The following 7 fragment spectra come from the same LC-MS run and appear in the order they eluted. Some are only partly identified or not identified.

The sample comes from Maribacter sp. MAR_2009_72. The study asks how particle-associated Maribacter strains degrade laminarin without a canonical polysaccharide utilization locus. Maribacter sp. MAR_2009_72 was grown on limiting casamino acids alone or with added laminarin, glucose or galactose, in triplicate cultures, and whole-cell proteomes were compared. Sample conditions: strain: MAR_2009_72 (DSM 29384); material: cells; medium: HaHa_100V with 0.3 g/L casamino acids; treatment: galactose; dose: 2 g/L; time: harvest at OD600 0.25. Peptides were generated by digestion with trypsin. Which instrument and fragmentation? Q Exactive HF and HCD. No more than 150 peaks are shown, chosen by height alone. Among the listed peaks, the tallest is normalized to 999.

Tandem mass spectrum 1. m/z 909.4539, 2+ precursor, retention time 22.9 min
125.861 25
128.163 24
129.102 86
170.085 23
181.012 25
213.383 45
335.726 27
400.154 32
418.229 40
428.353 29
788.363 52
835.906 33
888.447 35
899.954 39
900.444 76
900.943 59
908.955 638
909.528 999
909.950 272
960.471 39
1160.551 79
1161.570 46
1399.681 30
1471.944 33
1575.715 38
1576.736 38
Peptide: IKSDNVAEAAERDEAAK with an M+1 precursor
Confidence: 0.90
Assigned peaks:
129.102 y1-H2O
418.229 y4
788.363 y15++
835.906 b16++
899.954 precursor-H2O++
900.444 precursor-NH3++
900.943 precursor-NH3++ M+1
908.955 precursor++
960.471 y9
1160.551 y11
1399.681 b13
1575.715 y15

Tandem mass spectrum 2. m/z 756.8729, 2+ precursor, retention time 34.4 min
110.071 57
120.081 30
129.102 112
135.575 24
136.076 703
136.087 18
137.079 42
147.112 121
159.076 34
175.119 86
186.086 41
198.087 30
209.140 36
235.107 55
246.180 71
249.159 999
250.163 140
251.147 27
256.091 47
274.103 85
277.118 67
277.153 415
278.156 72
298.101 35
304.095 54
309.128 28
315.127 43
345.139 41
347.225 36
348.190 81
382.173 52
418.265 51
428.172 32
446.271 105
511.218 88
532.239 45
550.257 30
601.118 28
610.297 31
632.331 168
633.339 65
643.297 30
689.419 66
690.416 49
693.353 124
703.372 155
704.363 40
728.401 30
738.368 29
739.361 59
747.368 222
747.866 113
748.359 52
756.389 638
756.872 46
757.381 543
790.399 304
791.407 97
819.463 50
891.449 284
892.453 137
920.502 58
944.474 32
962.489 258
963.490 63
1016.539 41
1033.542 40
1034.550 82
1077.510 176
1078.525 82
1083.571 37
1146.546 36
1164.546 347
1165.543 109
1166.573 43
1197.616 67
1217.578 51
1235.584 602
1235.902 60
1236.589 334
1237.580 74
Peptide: YIASDATSAGEGTIR with an M+1 precursor
Confidence: 0.98
Assigned peaks:
136.076 imm. Y
137.079 imm. Y M+1
159.076 int(AS)
175.119 y1
249.159 a2
250.163 a2 M+1
256.091 int(ASD-H2O)
274.103 int(ASD)
277.153 b2
278.156 b2 M+1
315.127 int(AGEG)
345.139 int(ASDA)
348.190 b3
446.271 y4
532.239 b5-H2O
632.331 y6
633.339 y6 M+1
703.372 y7
747.368 precursor-H2O++
747.866 precursor-H2O++ M+1
790.399 y8
791.407 y8 M+1
891.449 y9
892.453 y9 M+1
944.474 y10-H2O
962.489 y10
963.490 y10 M+1
1077.510 y11
1146.546 y12-H2O
1164.546 y12
1165.543 y12 M+1
1217.578 y13-H2O
1235.584 y13
1236.589 y13 M+1

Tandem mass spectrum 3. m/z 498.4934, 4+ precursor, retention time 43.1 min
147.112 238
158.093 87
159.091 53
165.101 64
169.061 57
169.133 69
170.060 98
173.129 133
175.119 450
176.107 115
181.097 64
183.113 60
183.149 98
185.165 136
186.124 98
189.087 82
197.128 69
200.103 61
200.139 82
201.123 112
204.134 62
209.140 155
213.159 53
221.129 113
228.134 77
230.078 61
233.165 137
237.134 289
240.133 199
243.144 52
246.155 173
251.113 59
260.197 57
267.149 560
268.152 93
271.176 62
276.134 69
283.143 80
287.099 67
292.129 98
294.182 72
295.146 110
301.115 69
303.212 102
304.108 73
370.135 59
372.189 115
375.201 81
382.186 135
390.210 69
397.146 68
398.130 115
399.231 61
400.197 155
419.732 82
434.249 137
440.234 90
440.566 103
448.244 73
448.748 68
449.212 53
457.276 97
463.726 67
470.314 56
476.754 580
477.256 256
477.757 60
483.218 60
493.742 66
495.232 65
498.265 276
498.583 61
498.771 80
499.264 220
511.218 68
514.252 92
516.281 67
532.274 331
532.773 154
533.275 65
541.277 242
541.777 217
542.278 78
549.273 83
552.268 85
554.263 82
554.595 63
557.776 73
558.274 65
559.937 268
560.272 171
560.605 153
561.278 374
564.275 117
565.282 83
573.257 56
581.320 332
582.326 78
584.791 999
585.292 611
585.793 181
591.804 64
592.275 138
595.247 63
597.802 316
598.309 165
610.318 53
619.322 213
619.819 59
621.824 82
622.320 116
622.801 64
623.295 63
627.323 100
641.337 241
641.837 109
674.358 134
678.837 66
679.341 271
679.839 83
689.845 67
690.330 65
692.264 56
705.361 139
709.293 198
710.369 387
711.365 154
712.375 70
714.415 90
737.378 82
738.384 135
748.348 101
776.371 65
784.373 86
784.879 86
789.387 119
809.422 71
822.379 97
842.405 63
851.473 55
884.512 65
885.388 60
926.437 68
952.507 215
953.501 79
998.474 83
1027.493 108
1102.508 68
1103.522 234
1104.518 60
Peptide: FFQGDNLSEGGKEFMKR with an M+1 precursor
Confidence: 0.99
Assigned peaks:
158.093 y1-NH3
175.119 y1
243.144 int(GGK)
267.149 a2
268.152 a2 M+1
287.099 int(GDN)
295.146 b2
301.115 int(QGD)
303.212 y2
372.189 int(EGGK)
419.732 y6++
434.249 y3
448.244 y7++
448.748 y7++ M+1
476.754 y8++
477.256 y8++ M+1
477.757 y8++ M+2
493.742 precursor-H2O++++
532.274 y9-H2O++
532.773 y9-H2O++ M+1
533.275 y9-H2O++ M+2
541.277 y9++
541.777 y9++ M+1
542.278 y9++ M+2
581.320 y4
582.326 y4 M+1
584.791 y10++
585.292 y10++ M+1
585.793 y10++ M+2
595.247 b5
641.337 y11++
641.837 y11++ M+1
689.845 y12-NH3++
692.264 b6-NH3
709.293 b6
710.369 y5
784.373 y14++
784.879 y14++ M+1
822.379 b7
952.507 y8

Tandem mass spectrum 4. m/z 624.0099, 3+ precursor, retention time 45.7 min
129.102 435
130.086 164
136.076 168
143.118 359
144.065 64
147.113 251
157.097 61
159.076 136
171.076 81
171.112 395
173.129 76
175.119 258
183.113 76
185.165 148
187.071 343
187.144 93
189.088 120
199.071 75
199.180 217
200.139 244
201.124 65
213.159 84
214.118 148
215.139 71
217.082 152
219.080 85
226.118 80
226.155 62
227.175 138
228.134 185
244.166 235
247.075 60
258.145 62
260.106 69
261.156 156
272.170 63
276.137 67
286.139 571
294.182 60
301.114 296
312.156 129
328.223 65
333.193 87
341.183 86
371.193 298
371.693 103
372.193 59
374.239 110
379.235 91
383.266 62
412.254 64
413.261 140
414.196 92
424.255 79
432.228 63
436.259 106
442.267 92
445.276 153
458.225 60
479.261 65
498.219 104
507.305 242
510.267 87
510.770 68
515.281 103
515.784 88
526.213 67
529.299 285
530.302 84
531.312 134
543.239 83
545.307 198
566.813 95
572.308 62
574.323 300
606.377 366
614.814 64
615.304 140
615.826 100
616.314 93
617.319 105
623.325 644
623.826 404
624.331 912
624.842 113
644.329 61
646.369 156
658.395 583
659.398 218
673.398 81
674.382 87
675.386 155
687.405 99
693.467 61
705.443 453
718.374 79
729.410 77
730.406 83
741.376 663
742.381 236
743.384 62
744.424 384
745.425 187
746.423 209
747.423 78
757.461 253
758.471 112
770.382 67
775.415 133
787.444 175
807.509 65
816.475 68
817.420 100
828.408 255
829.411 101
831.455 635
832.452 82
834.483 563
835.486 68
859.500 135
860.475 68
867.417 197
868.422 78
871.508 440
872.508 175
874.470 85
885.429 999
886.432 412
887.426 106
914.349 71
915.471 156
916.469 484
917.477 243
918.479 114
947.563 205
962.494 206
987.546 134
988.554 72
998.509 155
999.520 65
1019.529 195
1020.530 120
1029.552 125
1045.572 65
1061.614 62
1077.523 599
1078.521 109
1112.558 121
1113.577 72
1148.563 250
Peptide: M[Oxidation]KGVLLVNLGSPDSPTPK with an M+1 precursor
Confidence: 0.99
Assigned peaks:
129.102 y1-H2O
130.086 y1-NH3
147.113 y1
226.155 y2-H2O
244.166 y2
258.145 int(LGS)
276.137 b2
286.139 int(SPT)
371.193 y7++
371.693 y7++ M+1
372.193 y7++ M+2
379.235 b7++
383.266 int(GVLL)
424.255 y4-H2O
432.228 b4
436.259 b8++
442.267 y4
498.219 int(PDSPT)
529.299 y5
530.302 y5 M+1
545.307 b5
644.329 y6
658.395 b6
659.398 b6 M+1
693.467 b7-CH4SO
741.376 y7
742.381 y7 M+1
743.384 y7 M+2
757.461 b7
758.471 b7 M+1
807.509 b8-CH4SO
828.408 y8
829.411 y8 M+1
867.417 y9-H2O
868.422 y9-H2O M+1
871.508 b8
872.508 b8 M+1
885.429 y9
886.432 y9 M+1
998.509 y10
999.520 y10 M+1
1112.558 y11

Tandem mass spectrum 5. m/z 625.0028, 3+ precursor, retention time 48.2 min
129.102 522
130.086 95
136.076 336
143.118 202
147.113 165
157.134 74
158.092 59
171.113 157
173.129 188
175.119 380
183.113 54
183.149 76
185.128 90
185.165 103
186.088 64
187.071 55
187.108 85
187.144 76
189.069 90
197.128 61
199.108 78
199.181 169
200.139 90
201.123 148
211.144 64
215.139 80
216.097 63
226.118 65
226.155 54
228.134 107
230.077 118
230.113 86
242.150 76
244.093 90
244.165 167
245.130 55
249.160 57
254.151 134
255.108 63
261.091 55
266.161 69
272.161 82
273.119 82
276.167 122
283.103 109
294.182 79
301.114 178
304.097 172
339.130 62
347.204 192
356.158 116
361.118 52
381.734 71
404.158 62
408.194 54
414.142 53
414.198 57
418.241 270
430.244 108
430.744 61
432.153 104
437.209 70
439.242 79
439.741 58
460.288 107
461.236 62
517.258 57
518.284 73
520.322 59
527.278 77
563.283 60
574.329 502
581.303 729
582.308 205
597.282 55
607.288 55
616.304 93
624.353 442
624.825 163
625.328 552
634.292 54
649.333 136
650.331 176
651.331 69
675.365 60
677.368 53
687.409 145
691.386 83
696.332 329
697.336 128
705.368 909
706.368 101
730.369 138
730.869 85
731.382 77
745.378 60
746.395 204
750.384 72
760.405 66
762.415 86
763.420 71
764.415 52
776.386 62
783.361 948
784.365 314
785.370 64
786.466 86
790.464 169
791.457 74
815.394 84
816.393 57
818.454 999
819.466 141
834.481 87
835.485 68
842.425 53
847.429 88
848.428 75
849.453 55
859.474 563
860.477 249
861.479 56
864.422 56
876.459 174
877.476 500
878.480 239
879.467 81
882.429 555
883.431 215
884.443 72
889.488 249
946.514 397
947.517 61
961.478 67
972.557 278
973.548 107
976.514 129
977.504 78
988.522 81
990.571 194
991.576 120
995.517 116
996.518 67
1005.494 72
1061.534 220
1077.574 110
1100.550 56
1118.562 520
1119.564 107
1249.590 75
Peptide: LGIVHGNVSIVSDYGSVR with an M+1 precursor
Confidence: 0.99
Assigned peaks:
136.076 imm. Y
143.118 a2
158.092 y1-NH3
171.113 b2
175.119 y1
418.241 y4
430.244 b9-H2O++
430.744 b9-H2O++ M+1
439.242 b9++
439.741 b9++ M+1
520.322 b5
581.303 y5
582.308 y5 M+1
691.386 b7
696.332 y6
697.336 y6 M+1
745.378 y14++
783.361 y7
784.365 y7 M+1
785.370 y7 M+2
790.464 b8
849.453 b17++
859.474 b9-H2O
860.477 b9-H2O M+1
861.479 b9-H2O M+2
864.422 y8-H2O
877.476 b9
878.480 b9 M+1
882.429 y8
883.431 y8 M+1
972.557 b10-H2O
973.548 b10-NH3
977.504 y9-H2O
990.571 b10
991.576 b10 M+1
995.517 y9
996.518 y9 M+1

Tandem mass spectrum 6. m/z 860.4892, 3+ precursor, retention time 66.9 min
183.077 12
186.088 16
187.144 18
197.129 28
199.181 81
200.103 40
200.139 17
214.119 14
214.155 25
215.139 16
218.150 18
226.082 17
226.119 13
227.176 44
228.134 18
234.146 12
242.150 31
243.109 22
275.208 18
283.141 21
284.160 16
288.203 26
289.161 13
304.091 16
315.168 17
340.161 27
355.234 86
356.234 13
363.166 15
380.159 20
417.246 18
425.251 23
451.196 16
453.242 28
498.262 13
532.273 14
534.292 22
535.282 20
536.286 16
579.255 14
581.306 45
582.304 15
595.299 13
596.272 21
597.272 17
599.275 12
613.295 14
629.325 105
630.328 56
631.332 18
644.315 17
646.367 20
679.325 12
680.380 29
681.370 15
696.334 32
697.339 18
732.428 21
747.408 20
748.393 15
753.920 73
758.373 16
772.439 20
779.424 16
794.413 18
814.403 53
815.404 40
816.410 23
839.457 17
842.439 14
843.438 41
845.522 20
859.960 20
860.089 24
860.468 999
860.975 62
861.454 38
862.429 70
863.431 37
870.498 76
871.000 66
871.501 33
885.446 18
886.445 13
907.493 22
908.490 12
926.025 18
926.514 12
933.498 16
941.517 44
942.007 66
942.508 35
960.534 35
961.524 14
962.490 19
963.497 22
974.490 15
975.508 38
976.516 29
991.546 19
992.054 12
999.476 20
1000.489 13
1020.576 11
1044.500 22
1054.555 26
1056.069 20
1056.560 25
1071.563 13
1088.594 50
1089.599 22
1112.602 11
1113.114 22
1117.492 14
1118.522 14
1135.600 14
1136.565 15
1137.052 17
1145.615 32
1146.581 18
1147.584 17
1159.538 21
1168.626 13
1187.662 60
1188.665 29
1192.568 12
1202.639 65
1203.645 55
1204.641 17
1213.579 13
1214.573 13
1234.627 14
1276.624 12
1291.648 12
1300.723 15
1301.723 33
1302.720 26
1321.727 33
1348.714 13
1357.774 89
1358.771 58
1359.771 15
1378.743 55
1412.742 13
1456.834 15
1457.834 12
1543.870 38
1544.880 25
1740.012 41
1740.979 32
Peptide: LIQIENQPVSVGIVQDITEQVKK with an M+1 precursor
Confidence: 0.99
Assigned peaks:
199.181 a2
227.176 b2
275.208 y2
284.160 int(PVS)
340.161 int(NQP)
355.234 b3
356.234 b3 M+1
732.428 y6
772.439 y14++
839.457 b7
870.498 y16++
871.000 y16++ M+1
871.501 y16++ M+2
926.025 y17-NH3++
960.534 y8
991.546 y18++
992.054 y18++ M+1
1056.069 y19++
1071.563 y9-NH3
1088.594 y9
1089.599 y9 M+1
1112.602 y20++
1187.662 y10
1188.665 y10 M+1
1357.774 y12
1358.771 y12 M+1
1359.771 y12 M+2
1456.834 y13
1457.834 y13 M+1
1543.870 y14
1544.880 y14 M+1

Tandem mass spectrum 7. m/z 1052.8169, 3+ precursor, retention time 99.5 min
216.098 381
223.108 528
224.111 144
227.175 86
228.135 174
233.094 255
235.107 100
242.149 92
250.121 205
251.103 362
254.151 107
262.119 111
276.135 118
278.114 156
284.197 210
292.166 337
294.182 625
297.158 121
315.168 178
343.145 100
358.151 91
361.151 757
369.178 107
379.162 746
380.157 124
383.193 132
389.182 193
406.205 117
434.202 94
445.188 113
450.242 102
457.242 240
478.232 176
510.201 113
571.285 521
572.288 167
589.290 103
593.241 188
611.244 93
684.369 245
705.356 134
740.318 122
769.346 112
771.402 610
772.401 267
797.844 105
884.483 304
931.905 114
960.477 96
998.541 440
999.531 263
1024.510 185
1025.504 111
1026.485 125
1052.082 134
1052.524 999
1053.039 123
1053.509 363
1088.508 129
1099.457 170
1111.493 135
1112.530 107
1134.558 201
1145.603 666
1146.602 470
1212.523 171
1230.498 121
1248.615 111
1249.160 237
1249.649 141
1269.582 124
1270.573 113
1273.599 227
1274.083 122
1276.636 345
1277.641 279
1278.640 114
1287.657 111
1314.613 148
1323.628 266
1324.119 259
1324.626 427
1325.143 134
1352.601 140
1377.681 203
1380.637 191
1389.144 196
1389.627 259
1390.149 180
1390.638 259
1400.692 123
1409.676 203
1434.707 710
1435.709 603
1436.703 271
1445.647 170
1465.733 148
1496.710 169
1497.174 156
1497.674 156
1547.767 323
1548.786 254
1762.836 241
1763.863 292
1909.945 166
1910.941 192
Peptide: YSQMTYDGYHFSQLGTMFNLSLNYKF with an M+1 precursor
Confidence: 0.70
Next best: YSQMTYDGYHFSQ[Deamidated]LGTMFNLSLNYKF [0.30]
The 1 Da shift has two readings: isotope or deamidation.
Assigned peaks for the first candidate:
216.098 int(SQ)
223.108 a2
224.111 a2 M+1
228.135 int(NL)
233.094 b2-H2O
235.107 int(FS)
242.149 int(QL)
250.121 int(NY-CO)
251.103 b2
262.119 int(FN)
278.114 int(NY)
292.166 int(YK)
294.182 y2
297.158 int(NLS-H2O)
315.168 int(NLS)
358.151 int(GYH)
361.151 b3-H2O
379.162 b3
406.205 int(NYK)
457.242 y3
478.232 int(SLNY)
510.201 b4
571.285 y4
572.288 y4 M+1
593.241 b5-H2O
611.244 b5
684.369 y5
771.402 y6
772.401 y6 M+1
884.483 y7
931.905 b16-NH3++
998.541 y8
1145.603 y9
1146.602 y9 M+1
1276.636 y10
1277.641 y10 M+1
1278.640 y10 M+2
1314.613 y22-H2O++
1323.628 y22++
1324.119 y22++ M+1
1324.626 y22++ M+2
1377.681 y11
1380.637 y23-NH3++
1389.144 y23++
1434.707 y12
1435.709 y12 M+1
1436.703 y12 M+2
1496.710 y25++
1547.767 y13
1909.945 y16
1910.941 y16 M+1